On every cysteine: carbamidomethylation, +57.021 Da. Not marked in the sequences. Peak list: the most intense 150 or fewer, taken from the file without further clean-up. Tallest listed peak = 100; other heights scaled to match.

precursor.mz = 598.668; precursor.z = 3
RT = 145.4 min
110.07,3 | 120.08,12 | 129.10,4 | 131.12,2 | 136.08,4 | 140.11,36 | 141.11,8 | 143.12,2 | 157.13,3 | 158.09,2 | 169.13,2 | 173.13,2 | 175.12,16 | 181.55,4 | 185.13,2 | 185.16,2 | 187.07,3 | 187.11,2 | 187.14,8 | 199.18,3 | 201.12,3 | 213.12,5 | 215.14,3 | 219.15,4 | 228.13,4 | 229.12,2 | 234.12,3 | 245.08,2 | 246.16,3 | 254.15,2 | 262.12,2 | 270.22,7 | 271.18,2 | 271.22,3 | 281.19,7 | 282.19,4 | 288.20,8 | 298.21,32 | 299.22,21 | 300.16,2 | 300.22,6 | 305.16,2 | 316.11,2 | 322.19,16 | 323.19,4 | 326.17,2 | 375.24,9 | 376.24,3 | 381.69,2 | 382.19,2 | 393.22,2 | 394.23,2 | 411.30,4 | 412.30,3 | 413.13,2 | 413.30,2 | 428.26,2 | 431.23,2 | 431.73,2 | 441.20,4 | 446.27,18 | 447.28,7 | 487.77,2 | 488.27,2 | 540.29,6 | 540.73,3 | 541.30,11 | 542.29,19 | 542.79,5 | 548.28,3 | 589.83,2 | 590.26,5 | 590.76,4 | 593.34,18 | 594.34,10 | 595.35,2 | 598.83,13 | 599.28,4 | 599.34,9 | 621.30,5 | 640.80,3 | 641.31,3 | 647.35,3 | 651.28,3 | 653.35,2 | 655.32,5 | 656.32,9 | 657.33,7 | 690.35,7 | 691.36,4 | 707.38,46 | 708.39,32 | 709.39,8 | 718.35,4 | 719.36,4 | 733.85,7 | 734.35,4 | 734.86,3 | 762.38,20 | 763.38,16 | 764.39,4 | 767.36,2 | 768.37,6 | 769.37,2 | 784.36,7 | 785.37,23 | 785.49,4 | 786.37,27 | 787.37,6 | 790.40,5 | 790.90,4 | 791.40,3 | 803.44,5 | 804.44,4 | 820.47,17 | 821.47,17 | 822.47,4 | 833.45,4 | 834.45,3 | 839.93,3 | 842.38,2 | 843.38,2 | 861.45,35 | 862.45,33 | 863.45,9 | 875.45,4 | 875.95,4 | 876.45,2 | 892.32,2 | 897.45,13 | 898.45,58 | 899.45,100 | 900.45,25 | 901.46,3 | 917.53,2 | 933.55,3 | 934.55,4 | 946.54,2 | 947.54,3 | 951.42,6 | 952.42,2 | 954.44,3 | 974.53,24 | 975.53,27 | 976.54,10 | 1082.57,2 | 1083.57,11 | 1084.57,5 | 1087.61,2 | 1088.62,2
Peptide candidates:
1) K[+56.0262]HPEVDVLINFASLR 80%
Peak labels:
175.12,y1
288.20,y2
375.24,y3
446.27,y4
593.34,y5
707.38,y6
820.47,y7
933.55,y8
322.19,b2
548.28,b4
647.35,b5
762.38,b6
381.69,b6^2+
861.45,b7
431.23,b7^2+
974.53,b8
487.77,b8^2+
1087.61,b9
158.09,y1-17
271.18,y2-17
428.26,y4-18
690.35,y6-17
803.44,y7-17
305.16,b2-17
157.13,a1
833.45,a7
946.54,a8
326.17,internal PEV
441.20,internal PEVD
653.35,internal PEVDVL
110.07,imm(H)
120.08,imm(F)
323.19,b2 M+1
376.24,y3 M+1
431.73,b7^2+ M+1
447.28,y4 M+1
488.27,b8^2+ M+1
594.34,y5 M+1
595.35,y5 M+2
691.36,y6-17 M+1
708.39,y6 M+1
709.39,y6 M+2
763.38,b6 M+1
764.39,b6 M+2
804.44,y7-17 M+1
821.47,y7 M+1
822.47,y7 M+2
834.45,a7 M+1
862.45,b7 M+1
863.45,b7 M+2
975.53,b8 M+1
976.54,b8 M+2
1088.62,b9 M+1

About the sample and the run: The study's record names Escherichia coli and Homo sapiens. Sample details: strain: A549; material: cells; treatment: no fixation; dose: 1 mM labeling reagent; time: 30 min labeling; medium: Ham's F-12K with 10% FBS. The proteins underwent trypsin digestion. Mass spectrometer Orbitrap Eclipse, fragmentation HCD.